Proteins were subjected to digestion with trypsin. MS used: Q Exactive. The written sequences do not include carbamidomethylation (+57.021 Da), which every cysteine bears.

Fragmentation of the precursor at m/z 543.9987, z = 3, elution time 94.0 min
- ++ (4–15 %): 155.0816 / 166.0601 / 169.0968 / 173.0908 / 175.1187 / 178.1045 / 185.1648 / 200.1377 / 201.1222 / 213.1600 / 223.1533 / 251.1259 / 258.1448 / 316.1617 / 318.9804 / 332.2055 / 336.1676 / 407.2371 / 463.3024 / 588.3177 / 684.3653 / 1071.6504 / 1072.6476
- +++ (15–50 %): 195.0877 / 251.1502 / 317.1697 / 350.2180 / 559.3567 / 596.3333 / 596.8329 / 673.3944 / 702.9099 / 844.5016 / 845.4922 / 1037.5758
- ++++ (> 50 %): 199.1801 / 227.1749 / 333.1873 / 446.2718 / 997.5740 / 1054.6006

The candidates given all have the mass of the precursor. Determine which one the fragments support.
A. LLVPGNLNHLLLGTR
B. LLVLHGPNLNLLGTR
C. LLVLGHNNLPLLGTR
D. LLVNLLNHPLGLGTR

B, peptide LLVLHGPNLNLLGTR. Matched b and y ions per candidate: 6 for A, 10 for B, 8 for C and 4 for D.

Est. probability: 99%
Assigned peaks: 155.08 (GP internal), 175.12 (y1), 185.16 (LV-CO internal), 195.09 (HG internal), 199.18 (a2), 213.16 (LV internal), 223.15 (LH-CO internal), 227.17 (b2), 251.15 (LH internal), 316.16 (y3-NH3), 333.19 (y3), 350.22 (VLH internal), 407.24 (VLHG internal), 446.27 (y4), 463.30 (LVLH internal), 559.36 (y5), 596.33 (y11++), 596.83 (y11++ 13C), 673.39 (y6), 844.50 (b8), 997.57 (y9), 1037.58 (y10-NH3), 1054.60 (y10)